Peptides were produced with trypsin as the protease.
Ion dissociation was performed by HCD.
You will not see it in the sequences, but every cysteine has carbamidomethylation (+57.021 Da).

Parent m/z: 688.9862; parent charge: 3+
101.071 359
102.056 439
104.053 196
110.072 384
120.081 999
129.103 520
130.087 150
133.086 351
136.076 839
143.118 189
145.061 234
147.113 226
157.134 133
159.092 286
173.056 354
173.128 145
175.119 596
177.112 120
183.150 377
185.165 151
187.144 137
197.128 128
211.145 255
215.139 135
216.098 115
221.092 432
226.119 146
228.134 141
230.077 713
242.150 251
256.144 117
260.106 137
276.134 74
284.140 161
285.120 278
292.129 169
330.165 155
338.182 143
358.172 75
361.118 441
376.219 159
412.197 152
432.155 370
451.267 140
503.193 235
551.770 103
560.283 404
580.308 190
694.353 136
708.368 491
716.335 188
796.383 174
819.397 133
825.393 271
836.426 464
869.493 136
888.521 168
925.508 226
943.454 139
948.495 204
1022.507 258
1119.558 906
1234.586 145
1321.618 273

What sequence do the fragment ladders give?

The neutral mass calculated from the precursor m/z 688.9862 and charge 3+ is 2063.937 Da.

The y series is read from the C-terminus and starts from water plus a proton (19.018):
y1 175.119: +156.101 = R
y2 338.182: +163.063 = Y
y3 451.267: +113.085 = L/I
y4 580.308: +129.041 = E
y5 708.368: +128.060 = Q
y6 836.426: +128.058 = Q
y7 1022.507: +186.081 = W
y8 1119.558: +97.051 = P
y9 1234.586: +115.028 = D
y10 1321.618: +87.032 = S
Last y ion to MH+: 743.33 = an unresolved gap

b ions, from the N-terminus, starting at a proton (1.007):
b 173.056: +172.049 = a gap that fits D + G (order open)
b 230.077: +57.021 = G
b 361.118: +131.041 = M
b 432.155: +71.037 = A
b 503.193: +71.038 = A

Given the precursor mass, the b ion at 503.193 and the y ion at 1321.618 break bonds that are 241.14 apart: a gap that fits L/I + Q (order open)

So far the sequence reads <gap 172.049>GMAA<gap 241.14>SDPWQQELYR, with masses in place of the unread parts. Mass does not tell L from I, so L stands for either.

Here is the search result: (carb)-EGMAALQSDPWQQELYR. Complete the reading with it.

172.049: (carb)-E, 172.048 by calculation
241.14: LQ, 241.143 by calculation
Total: 2063.937 Da calculated, 2063.937 Da from the precursor.

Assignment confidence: 99%
Fragment matches: {"101.071": "Imm-Q", "102.056": "Imm-E", "104.053": "Imm-M", "136.076": "Imm-Y", "145.061": "a(1)", "159.092": "Imm-W", "173.056": "b(1)", "175.119": "y(1)", "216.098": "internal QS", "230.077": "b(2)", "242.150": "internal LQ", "256.144": "internal PW-CO", "260.106": "internal GMA", "284.140": "internal PW", "338.182": "y(2)", "361.118": "b(3)", "412.197": "internal PWQ", "432.155": "b(4)", "451.267": "y(3)", "503.193": "b(5)", "551.770": "y(8)-NH3++", "560.283": "y(8)++", "580.308": "y(4)", "708.368": "y(5)", "716.335": "y(11)-H2O++", "819.397": "y(6)-NH3", "836.426": "y(6)", "1022.507": "y(7)", "1119.558": "y(8)", "1234.586": "y(9)", "1321.618": "y(10)"}